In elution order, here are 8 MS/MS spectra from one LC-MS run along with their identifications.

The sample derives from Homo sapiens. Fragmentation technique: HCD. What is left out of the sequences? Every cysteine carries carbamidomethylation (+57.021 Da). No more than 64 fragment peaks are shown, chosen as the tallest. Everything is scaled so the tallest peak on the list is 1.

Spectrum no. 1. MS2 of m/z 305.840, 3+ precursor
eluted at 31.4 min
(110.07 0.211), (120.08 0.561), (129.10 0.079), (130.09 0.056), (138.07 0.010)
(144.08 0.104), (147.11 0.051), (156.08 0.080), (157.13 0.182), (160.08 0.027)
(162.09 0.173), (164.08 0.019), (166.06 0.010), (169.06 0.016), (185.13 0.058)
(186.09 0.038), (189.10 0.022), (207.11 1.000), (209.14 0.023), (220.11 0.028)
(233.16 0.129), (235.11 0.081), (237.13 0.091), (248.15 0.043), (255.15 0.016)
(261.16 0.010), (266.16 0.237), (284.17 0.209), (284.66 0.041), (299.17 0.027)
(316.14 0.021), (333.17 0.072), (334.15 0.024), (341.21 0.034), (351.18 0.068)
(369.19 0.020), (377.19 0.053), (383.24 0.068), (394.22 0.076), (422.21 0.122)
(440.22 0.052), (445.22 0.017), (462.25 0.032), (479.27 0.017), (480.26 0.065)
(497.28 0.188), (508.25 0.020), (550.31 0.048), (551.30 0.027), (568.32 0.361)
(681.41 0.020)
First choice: SFLANVHK - 0.99
Elemental formula: C42H66N12O11 | Bonds covered: 6 of 7 | Protein match: N-acetylgalactosamine kinase (GALK2, Q01415) | Organism: Homo sapiens
Peak annotations: 110.07 imm H; 120.08 imm F; 129.10 y1-18; 130.09 y1-17; 147.11 y1; 157.13 internal LA-28; 185.13 internal LA; 186.09 internal AN; 207.11 a2; 209.14 internal VH-28; 233.16 internal FL-28; 235.11 b2; 237.13 internal VH; 261.16 internal FL; 266.16 y2-18; 284.17 y2; 284.66 y5(2+); 299.17 internal LAN; 341.21 y6(2+); 351.18 internal NVH; 383.24 y3; 422.21 internal ANVH; 479.27 y4-18; 480.26 y4-17; 497.28 y4; 568.32 y5; 681.41 y6

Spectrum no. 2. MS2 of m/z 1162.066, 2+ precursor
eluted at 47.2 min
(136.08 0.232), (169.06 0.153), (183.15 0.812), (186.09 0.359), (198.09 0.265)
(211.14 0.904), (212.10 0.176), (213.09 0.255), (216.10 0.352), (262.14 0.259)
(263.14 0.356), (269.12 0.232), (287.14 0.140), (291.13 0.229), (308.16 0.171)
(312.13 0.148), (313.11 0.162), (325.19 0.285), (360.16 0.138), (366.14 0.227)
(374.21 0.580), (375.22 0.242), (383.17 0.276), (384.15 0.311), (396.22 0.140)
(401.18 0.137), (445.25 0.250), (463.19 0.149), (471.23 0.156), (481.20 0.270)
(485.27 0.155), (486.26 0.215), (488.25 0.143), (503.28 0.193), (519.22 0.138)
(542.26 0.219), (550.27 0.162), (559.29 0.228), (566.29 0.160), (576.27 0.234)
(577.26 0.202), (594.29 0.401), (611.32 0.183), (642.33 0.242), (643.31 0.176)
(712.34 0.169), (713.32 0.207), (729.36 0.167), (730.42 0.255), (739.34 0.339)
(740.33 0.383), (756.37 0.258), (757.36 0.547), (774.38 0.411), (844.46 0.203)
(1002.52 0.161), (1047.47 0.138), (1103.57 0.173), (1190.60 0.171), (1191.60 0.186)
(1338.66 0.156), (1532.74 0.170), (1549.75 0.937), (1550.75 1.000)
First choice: ANTNPLYPDFSTSANNIQIDK - 0.99
Elemental formula: C101H155N27O36 | Bonds covered: 13 of 20 | Protein match: N-acetylgalactosamine kinase (GALK2, Q01415) | Organism: Homo sapiens
Peak annotations: 136.08 imm Y; 169.06 b2-17; 183.15 internal PL-28; 186.09 b2; 198.09 internal NT-18; 211.14 internal PL; 212.10 internal NP; 213.09 internal PD; 216.10 internal NT; 262.14 y2; 269.12 b3-18; 287.14 b3; 325.19 internal NPL; 360.16 internal PDF; 374.21 internal PLY; 375.22 y3; 383.17 b4-18; 384.15 b4-17; 401.18 b4; 481.20 b5-17; 485.27 y4-18; 486.26 y4-17; 488.25 internal NPLY; 503.28 y4; 594.29 b6-17; 611.32 b6; 730.42 y6; 756.37 b7-18; 757.36 b7-17; 774.38 b7; 844.46 y7; 1002.52 y9; 1103.57 y10; 1190.60 y11; 1191.60 y11 iso1; 1532.74 y14-17; 1549.75 y14; 1550.75 y14 iso1

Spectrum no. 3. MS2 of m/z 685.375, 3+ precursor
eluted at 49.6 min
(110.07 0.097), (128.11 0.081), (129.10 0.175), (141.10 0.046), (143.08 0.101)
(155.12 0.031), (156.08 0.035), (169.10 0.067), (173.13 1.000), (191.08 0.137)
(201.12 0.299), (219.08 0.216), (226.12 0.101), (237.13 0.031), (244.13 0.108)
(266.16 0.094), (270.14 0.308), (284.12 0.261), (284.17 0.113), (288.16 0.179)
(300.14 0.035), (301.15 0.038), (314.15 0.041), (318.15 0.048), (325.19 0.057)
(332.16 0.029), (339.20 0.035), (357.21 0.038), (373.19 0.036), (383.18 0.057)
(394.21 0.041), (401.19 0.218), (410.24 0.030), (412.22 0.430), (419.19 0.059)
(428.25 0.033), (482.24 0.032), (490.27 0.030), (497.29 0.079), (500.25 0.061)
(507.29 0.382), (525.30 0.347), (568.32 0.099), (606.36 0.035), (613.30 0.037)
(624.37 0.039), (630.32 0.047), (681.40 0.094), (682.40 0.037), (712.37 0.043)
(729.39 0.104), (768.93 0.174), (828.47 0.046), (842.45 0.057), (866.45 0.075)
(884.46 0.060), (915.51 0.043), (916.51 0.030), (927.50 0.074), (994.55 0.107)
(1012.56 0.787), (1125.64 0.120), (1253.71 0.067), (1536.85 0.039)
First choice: TVSMVPADKLPSFLANVHK - 0.99
Elemental formula: C93H152N24O26S | Bonds covered: 10 of 18 | Protein match: N-acetylgalactosamine kinase (GALK2, Q01415) | Organism: Homo sapiens
Peak annotations: 110.07 imm H; 129.10 y1-18; 141.10 internal PA-28; 169.10 internal PA; 173.13 a2; 191.08 internal SM-28; 201.12 b2; 219.08 internal SM; 237.13 internal VH; 244.13 internal DK; 266.16 y2-18; 270.14 b3-18; 284.12 internal PAD; 284.17 y2; 288.16 b3; 300.14 internal VSM-18; 318.15 internal VSM; 332.16 internal PSF; 357.21 internal DKL; 401.19 b4-18; 412.22 internal PADK; 419.19 b4; 428.25 internal ADKL; 500.25 b5-18; 525.30 internal PADKL; 568.32 y5; 630.32 internal PSFLAN; 681.40 y6; 768.93 y14(2+); 828.47 y7; 927.50 y17(2+); 994.55 y9-18; 1012.56 y9; 1125.64 y10; 1536.85 y14

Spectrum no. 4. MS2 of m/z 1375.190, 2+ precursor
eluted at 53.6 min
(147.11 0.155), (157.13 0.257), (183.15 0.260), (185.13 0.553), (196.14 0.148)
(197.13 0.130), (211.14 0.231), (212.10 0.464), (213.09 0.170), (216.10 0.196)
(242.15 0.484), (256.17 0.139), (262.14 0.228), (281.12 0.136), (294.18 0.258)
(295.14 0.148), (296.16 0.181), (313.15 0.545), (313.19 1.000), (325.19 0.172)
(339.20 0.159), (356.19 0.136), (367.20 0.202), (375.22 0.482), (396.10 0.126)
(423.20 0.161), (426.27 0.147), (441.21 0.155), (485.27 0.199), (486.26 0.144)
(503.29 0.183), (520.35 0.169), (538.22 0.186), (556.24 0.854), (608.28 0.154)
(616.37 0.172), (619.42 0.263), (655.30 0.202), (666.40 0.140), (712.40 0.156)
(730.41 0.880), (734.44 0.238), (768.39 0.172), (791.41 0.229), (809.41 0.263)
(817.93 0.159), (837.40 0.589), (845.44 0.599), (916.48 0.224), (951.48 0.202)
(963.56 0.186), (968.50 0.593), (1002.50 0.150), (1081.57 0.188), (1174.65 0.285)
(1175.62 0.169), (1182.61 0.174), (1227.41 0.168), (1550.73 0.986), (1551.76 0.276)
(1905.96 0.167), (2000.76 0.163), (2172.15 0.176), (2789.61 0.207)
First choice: ALQLANTNPLYPDFSTSAN[+0.9840]NIQIDK - 0.98
Elemental formula: C121H189N31O42 | Bonds covered: 13 of 24 | Protein match: N-acetylgalactosamine kinase (GALK2, Q01415) | Organism: Homo sapiens
Peak annotations: 147.11 y1; 157.13 a2; 183.15 internal PL-28; 185.13 b2; 211.14 internal PL; 212.10 internal NP; 213.09 internal PD; 216.10 internal NT; 242.15 internal LQ; 262.14 y2; 295.14 internal TNP-18; 296.16 b3-17; 313.15 internal TNP; 313.19 b3; 325.19 internal NPL; 356.19 internal NIQ; 375.22 y3; 426.27 b4; 485.27 y4-18; 486.26 y4-17; 503.29 y4; 616.37 y5; 712.40 b7; 730.41 y6; 809.41 b8-17; 845.44 y7; 916.48 y8; 1182.61 b11-17; 1550.73 y14; 1905.96 y17-18

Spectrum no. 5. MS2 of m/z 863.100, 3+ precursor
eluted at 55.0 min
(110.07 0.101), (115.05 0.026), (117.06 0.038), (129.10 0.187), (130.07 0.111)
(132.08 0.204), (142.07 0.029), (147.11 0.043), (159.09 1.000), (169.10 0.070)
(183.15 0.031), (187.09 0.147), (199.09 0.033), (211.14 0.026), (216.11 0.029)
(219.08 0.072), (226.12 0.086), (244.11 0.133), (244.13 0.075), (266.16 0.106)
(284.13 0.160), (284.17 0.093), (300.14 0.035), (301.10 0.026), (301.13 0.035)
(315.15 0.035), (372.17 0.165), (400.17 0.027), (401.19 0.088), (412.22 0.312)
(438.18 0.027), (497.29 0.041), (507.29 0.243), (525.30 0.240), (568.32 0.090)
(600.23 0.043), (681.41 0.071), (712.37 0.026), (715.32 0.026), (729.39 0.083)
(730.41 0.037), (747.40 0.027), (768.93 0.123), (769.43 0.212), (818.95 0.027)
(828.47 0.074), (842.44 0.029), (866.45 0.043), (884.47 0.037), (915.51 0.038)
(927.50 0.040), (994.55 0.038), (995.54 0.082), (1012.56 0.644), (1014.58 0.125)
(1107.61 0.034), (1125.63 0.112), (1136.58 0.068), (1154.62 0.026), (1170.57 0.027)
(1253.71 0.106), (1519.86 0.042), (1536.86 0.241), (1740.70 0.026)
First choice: GWGGCTVSM[+15.9949]VPADKLPSFLANVHK - 0.90
Elemental formula: C115H179N31O33S2 | Bonds covered: 11 of 23 | Protein match: N-acetylgalactosamine kinase (GALK2, Q01415) | Organism: Homo sapiens
Peak annotations: 110.07 imm H; 129.10 y1-18; 147.11 y1; 159.09 imm W; 169.10 internal PA; 183.15 internal LP-28; 211.14 internal LP; 216.11 a2; 244.11 b2; 244.13 internal DK; 266.16 y2-18; 284.13 internal PAD; 284.17 y2; 301.13 b3; 412.22 internal PADK; 525.30 internal PADKL; 568.32 y5; 681.41 y6; 768.93 y14(2+); 769.43 y14(2+) iso1; 828.47 y7; 915.51 y8; 994.55 y9-18; 995.54 y9-17; 1012.56 y9; 1125.63 y10; 1536.86 y14

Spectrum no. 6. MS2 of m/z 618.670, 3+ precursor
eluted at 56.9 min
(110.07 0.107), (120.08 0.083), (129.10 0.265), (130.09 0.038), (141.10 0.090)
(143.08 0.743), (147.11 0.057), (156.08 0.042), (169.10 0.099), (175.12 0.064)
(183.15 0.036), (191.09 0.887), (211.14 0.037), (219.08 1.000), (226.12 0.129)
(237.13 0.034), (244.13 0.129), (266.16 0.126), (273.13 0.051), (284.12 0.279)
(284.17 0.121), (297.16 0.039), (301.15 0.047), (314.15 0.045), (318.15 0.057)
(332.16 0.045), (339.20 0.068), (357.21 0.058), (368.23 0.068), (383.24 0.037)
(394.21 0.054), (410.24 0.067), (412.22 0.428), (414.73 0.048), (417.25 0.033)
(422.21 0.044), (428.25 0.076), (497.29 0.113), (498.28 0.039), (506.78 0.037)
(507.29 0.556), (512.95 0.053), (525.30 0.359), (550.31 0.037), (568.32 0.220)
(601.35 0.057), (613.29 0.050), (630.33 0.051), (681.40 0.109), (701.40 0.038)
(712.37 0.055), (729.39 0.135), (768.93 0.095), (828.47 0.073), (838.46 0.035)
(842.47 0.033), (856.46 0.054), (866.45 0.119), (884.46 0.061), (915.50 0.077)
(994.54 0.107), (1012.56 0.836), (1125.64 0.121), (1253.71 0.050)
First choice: SMVPADKLPSFLANVHK - 0.99
Elemental formula: C84H136N22O23S | Bonds covered: 11 of 16 | Protein match: N-acetylgalactosamine kinase (GALK2, Q01415) | Organism: Homo sapiens
Peak annotations: 110.07 imm H; 120.08 imm F; 129.10 y1-18; 130.09 y1-17; 141.10 internal PA-28; 147.11 y1; 169.10 internal PA; 183.15 internal LP-28; 191.09 a2; 211.14 internal LP; 219.08 b2; 237.13 internal VH; 244.13 internal DK; 266.16 y2-18; 284.12 internal PAD; 284.17 y2; 314.15 internal PSF-18; 318.15 b3; 332.16 internal PSF; 357.21 internal DKL; 383.24 y3; 412.22 internal PADK; 422.21 internal ANVH; 428.25 internal ADKL; 506.78 y9(2+); 512.95 y14(3+); 525.30 internal PADKL; 568.32 y5; 630.33 internal PSFLAN; 681.40 y6; 768.93 y14(2+); 828.47 y7; 915.50 y8; 994.54 y9-18; 1012.56 y9; 1125.64 y10

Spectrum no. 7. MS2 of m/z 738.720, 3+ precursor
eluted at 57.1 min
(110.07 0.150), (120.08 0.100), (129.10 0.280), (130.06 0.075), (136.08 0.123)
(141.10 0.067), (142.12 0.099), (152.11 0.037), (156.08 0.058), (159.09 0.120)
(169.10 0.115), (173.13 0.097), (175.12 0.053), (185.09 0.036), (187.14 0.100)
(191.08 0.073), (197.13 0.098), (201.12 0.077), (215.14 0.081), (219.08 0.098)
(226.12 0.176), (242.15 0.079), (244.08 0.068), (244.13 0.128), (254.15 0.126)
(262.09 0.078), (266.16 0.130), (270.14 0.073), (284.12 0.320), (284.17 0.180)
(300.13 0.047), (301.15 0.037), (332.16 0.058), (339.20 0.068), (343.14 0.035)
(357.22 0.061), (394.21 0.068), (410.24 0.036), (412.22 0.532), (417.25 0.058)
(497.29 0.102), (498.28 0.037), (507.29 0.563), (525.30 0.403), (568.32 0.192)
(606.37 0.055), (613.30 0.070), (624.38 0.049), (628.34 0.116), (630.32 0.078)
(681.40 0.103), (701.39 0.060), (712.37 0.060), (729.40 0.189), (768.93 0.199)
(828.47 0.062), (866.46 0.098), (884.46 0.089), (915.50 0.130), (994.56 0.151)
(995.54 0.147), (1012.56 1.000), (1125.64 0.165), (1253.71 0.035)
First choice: CTVSMVPADKLPSFLANVHK - 0.99
Elemental formula: C98H160N26O28S2 | Bonds covered: 9 of 19 | Protein match: N-acetylgalactosamine kinase (GALK2, Q01415) | Organism: Homo sapiens
Peak annotations: 110.07 imm H; 120.08 imm F; 129.10 y1-18; 244.08 b2-18; 262.09 b2; 266.16 y2-18; 284.12 internal PAD; 284.17 y2; 332.16 internal PSF; 343.14 b3-18; 357.22 internal DKL; 412.22 internal PADK; 498.28 y9-17(2+); 525.30 internal PADKL; 568.32 y5; 630.32 internal PSFLAN; 681.40 y6; 768.93 y14(2+); 828.47 y7; 915.50 y8; 994.56 y9-18; 995.54 y9-17; 1012.56 y9; 1125.64 y10

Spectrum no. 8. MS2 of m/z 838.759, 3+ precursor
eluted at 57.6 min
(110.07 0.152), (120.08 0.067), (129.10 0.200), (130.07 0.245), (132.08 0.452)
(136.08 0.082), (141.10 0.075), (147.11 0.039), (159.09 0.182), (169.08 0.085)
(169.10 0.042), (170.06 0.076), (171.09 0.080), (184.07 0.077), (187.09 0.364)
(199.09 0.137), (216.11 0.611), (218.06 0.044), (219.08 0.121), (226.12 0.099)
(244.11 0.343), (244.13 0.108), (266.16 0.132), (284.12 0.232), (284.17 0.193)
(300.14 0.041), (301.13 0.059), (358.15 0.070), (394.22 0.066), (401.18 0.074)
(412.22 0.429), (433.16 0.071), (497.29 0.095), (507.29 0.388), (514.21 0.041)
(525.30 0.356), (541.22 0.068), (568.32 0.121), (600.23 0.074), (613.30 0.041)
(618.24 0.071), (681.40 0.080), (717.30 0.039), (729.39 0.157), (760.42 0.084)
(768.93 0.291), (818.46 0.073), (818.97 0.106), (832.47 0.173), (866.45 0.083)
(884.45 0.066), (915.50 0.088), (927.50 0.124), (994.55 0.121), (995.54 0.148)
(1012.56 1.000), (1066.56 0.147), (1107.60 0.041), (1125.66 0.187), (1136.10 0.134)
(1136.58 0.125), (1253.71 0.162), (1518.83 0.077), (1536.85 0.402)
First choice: WGGCTVSMVPADKLPSFLANVHK - 0.99
Elemental formula: C113H176N30O31S2 | Bonds covered: 11 of 22 | Protein match: N-acetylgalactosamine kinase (GALK2, Q01415) | Organism: Homo sapiens
Peak annotations: 110.07 imm H; 120.08 imm F; 129.10 y1-18; 141.10 internal PA-28; 147.11 y1; 159.09 imm W; 169.10 internal PA; 216.11 a2; 218.06 internal GC; 219.08 internal SM; 244.11 b2; 244.13 internal DK; 266.16 y2-18; 284.12 internal PAD; 284.17 y2; 301.13 b3; 412.22 internal PADK; 525.30 internal PADKL; 568.32 y5; 681.40 y6; 760.42 y14-17(2+); 768.93 y14(2+); 818.46 y15(2+); 818.97 y15(2+) iso1; 915.50 y8; 927.50 y17(2+); 994.55 y9-18; 995.54 y9-18 iso1; 1012.56 y9; 1136.10 y21(2+); 1518.83 y14-18; 1536.85 y14